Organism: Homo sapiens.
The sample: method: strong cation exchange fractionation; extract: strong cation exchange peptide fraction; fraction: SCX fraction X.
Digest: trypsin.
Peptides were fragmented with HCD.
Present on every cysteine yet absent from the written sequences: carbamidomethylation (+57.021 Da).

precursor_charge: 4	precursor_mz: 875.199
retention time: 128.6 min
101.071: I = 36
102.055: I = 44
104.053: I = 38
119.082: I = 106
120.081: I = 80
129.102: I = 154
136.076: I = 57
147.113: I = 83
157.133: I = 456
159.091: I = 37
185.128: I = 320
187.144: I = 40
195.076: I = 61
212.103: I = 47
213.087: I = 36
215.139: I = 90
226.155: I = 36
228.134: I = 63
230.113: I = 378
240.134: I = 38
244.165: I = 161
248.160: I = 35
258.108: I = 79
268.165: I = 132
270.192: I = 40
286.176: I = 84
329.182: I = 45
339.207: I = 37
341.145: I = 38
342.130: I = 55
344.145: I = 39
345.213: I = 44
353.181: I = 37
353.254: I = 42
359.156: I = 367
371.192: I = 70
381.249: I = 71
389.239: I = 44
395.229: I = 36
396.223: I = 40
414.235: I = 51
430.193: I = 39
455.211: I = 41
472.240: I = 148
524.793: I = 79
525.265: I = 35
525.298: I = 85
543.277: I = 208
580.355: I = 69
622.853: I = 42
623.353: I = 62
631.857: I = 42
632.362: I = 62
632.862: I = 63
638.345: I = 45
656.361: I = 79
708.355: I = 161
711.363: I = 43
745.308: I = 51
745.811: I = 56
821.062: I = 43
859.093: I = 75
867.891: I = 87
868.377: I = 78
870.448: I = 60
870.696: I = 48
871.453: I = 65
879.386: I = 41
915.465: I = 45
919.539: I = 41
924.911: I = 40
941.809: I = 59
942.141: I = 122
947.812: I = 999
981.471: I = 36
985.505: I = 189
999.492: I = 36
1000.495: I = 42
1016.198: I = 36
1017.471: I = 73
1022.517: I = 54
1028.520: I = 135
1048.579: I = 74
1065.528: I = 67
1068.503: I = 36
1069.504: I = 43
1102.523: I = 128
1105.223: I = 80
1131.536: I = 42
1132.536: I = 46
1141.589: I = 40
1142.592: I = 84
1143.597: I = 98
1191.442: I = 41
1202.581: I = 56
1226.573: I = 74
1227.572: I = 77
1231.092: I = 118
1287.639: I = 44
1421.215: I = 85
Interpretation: AITQELPGLLGSLGLGKNPGALNCDKTGCSETPK as its M+1 isotope
Posterior probability: 90%
Elemental formula: C148H250N42O51S2 | Calculated monoisotopic mass: 3495.7702 Da | Cleavages seen: 18 of 33 | Organism: Homo sapiens | Neutral mass: 3496.767 Da (M+1 peak)
Marked peaks: y28^3 947.812, a2 157.133, internal-TQ 230.113, internal-TQE 359.156, b2 185.128, b5 543.277, y29^3 985.505, y2 244.165, y1-H2O 129.102, internal-ITQE 472.240, y30^3 1028.520, b3-H2O 268.165, y21^2 1102.523, y24^2 1231.092, internal-IT 215.139, y16^2 867.891, y28^2 1421.215, internal-PGLLGS 525.298, y33^3 1142.592, b3 286.176, y1 147.113, b6 656.361, internal-QE 258.108, y19^2 1017.471, internal-LPGL 381.249, internal-QEL 371.192, internal-LN 228.134, precursor-H2O^4 870.448, y23^2 1202.581, b4 414.235, precursor-NH3^4 870.696, internal-NP 212.103, b6-H2O 638.345, y27^3 915.465, immonium E 102.055, y25^2 1287.639, y3 345.213, y24^3 821.062, y8 879.386, internal-IT-CO 187.144, y17^2 924.911, b4-H2O 396.223, internal-TQE-H2O 341.145, internal-QEL-H2O 353.181, immonium Q 101.071, y2-H2O 226.155, b5-H2O 525.265